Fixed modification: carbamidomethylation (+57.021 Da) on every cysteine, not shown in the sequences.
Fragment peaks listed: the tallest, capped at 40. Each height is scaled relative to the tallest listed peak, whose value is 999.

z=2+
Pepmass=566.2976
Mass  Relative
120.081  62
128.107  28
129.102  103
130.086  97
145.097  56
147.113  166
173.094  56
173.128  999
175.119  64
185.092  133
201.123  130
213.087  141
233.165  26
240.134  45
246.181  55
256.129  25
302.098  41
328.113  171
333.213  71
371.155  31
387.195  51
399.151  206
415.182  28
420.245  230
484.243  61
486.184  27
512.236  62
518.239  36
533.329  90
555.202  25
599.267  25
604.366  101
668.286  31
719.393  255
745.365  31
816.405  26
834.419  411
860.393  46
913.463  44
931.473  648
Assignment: SLPDDAISSVK
Assignment confidence: 0.99
Mods: none; Precursor mass error: -1.1 ppm; Bond coverage: 9 of 10; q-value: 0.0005
What each peak is: {"147.113": "y1", "246.181": "y2", "333.213": "y3", "420.245": "y4", "533.329": "y5", "604.366": "y6", "719.393": "y7", "834.419": "y8", "931.473": "y9", "201.123": "b2", "599.267": "b6", "129.102": "y1-H2O", "130.086": "y1-NH3", "816.405": "y8-H2O", "913.463": "y9-H2O", "173.128": "a2", "185.092": "PD-CO internal", "213.087": "PD internal", "302.098": "DDA internal", "328.113": "PDD internal", "399.151": "PDDA internal", "415.182": "DDAI internal", "512.236": "PDDAI internal"}

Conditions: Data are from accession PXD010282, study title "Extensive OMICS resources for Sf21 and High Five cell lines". The study's record names Spodoptera frugiperda and Trichoplusia ni. Sample details: strain: Sf21; material: cells; extract: tryptic peptides, high pH reversed-phase prefractionated; method: MaxQuant Andromeda peak list, HCD FTMS. Protease for the digest: trypsin. Where isotope peaks gave a fragment's charge, it was converted to its singly charged m/z.